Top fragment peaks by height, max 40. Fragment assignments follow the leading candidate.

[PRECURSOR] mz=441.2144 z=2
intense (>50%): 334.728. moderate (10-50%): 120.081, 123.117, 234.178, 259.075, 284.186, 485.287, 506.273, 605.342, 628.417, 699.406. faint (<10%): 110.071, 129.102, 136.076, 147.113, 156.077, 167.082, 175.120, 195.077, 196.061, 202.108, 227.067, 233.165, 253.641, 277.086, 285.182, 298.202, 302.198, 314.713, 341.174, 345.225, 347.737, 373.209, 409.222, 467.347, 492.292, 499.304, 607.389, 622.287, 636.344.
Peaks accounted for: y1 at 175.120, y3 at 409.222, y4 at 506.273, y4++ at 253.641, y5 at 605.342, b2 at 277.086, b2-H2O at 259.075, F immonium at 120.081
Putative IDs: {"EM[+15.9949]VPSFR": "firm"}
Modifications: oxidation on M2; Chemical formula: C38H60N10O12S; Calculated mass: 880.4113 Da; Matched intensity: 22%; Backbone bonds with an ion: 4 of 6; Observed mass: 880.414 Da

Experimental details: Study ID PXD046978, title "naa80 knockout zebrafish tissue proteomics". The sample comes from Danio rerio. Tissue lysis in NP-40 buffer, reduction/alkylation, protein aggregation capture on magnetic beads, trypsin/LysC digestion, C18 desalting; nanoLC 50 cm C18, 195 min gradient, Orbitrap Exploris 480 DDA Top15 HCD. Sample details: material: gut; genotype: wild type. Digestion enzyme: trypsin. Fragment spectra were generated by HCD and measured on Orbitrap Exploris 480.